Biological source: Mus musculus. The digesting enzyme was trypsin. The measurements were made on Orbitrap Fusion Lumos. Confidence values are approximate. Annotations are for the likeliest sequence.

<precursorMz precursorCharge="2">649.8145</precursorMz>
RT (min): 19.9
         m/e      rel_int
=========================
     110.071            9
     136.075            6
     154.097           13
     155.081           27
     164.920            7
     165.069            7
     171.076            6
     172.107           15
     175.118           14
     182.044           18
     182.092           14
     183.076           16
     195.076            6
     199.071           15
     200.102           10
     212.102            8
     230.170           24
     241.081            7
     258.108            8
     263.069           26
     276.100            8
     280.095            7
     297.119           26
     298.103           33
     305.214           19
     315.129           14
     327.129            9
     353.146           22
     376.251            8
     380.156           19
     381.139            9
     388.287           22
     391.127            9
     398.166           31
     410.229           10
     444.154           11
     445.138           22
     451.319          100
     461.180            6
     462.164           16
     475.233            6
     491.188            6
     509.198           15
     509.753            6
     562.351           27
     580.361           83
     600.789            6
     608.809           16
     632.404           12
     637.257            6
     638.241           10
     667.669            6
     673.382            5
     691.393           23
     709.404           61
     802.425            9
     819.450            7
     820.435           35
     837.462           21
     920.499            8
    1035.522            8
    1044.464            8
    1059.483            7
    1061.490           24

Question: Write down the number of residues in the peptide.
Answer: It has 8 residues.

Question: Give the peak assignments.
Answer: a2 = 172.107; b2-H2O = 182.092; b2-NH3 = 183.076; b2 = 200.102; int. QE = 258.108; int. DM(ox) = 263.069; int. M(ox)Q = 276.100; b3-H2O = 297.119; b3-NH3 = 298.103; intact tag = 305.214; b3 = 315.129; int. DM(ox)Q = 391.127; b4-CH4SO = 398.166; y4-H2O++ = 410.229; b4-H2O = 444.154; b4-NH3 = 445.138; y1 = 451.319; b4 = 462.164; y2-H2O = 562.351; y2 = 580.361; y3-H2O = 691.393; y3 = 709.404; y4-H2O = 819.450; y4-NH3 = 820.435; y4 = 837.462; y5-CH4SO = 920.499; y6-CH4SO = 1035.522

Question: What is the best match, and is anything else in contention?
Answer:
1) QADM(ox)QEEK(tmtpro) [very strong, 99%]